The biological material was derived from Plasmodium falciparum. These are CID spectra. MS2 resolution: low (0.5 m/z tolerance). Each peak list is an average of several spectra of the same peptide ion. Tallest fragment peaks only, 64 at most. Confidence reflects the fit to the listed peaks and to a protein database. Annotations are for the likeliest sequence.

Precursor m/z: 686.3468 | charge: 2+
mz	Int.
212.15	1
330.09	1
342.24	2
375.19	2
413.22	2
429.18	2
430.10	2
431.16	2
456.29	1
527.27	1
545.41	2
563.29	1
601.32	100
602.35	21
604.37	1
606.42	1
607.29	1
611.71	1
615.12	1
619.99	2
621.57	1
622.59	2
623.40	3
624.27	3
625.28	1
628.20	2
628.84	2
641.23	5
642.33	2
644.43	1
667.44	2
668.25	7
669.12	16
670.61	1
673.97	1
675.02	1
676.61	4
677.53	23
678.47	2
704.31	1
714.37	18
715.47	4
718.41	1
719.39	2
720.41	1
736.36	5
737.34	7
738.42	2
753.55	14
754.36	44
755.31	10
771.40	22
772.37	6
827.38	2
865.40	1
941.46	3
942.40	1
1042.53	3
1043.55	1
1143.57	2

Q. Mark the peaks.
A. y5 = 601.32; y6 +I = 714.37; y7 +I = 827.38; y8 +N = 941.46; y9 +T = 1042.53; y10 +T = 1143.57; b7 = 771.40; b6-17 = 641.23; b7-17 = 754.36; parent-18^2 = 677.53; y5 13C = 602.35; b6-17 13C = 642.33; y6 13C = 715.47; b7-17 13C = 755.31; b7 13C = 772.37; y8 13C = 942.40; y9 13C = 1043.55

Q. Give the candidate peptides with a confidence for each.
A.
1) NNTTNIIPENNK (secure)

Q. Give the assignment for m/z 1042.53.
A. Ion y9 is the peak at m/z 1042.53: the last 9 residues (TNIIPENNK), charge 1+.

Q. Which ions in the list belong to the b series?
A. b7.